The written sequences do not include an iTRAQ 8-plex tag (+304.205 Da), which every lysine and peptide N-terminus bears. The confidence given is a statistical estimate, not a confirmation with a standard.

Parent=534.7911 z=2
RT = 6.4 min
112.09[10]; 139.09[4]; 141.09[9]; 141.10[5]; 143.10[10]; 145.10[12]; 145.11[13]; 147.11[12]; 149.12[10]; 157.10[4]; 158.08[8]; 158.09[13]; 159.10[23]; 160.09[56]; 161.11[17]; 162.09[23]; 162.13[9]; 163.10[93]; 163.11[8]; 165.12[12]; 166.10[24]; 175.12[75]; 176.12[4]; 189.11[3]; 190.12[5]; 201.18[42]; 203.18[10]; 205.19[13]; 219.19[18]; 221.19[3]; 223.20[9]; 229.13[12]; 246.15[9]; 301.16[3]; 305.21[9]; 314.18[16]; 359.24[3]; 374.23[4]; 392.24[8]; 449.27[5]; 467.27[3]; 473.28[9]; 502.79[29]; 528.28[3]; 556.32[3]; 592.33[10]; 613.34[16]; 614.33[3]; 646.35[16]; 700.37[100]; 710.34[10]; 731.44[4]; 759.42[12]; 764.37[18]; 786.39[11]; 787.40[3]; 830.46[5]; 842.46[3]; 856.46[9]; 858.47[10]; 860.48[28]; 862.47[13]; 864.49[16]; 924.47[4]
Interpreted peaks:
* 175.12 = y1
* 502.79 = p-CH4SO 2+
* 613.34 = y6-CH4SO
* 158.09 = y1-NH3
* 229.13 = y2-NH3
* 759.42 = b5-CH4SO
* 710.34 = b4
* 112.09 = Imm-R-NH3
* 473.28 = y4
* 305.21 = whole tag
* 246.15 = y2
* 392.24 = b1
* 830.46 = b6-CH4SO
* 449.27 = b2
* 556.32 = y5-CH4SO
* 359.24 = y3
Ranking:
#1 SGM(+15.99)NIAR 90%
Modifications: oxidation on M3; Matched intensity: 24%; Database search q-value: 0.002; Order not shown by the fragments: none

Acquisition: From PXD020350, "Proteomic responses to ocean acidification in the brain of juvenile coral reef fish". Species sampled: Acanthochromis polyacanthus. Recorded for this sample: material: whole brain; time: juvenile, 5 weeks old; extract: protein, tryptic peptides, SCX fractionated; mixed channels: control and elevated CO2 (short-term, long-term, inter-generational) for sensitive and tolerant parental phenotypes. Proteolysis was carried out with trypsin. MS instrument: Q Exactive HF.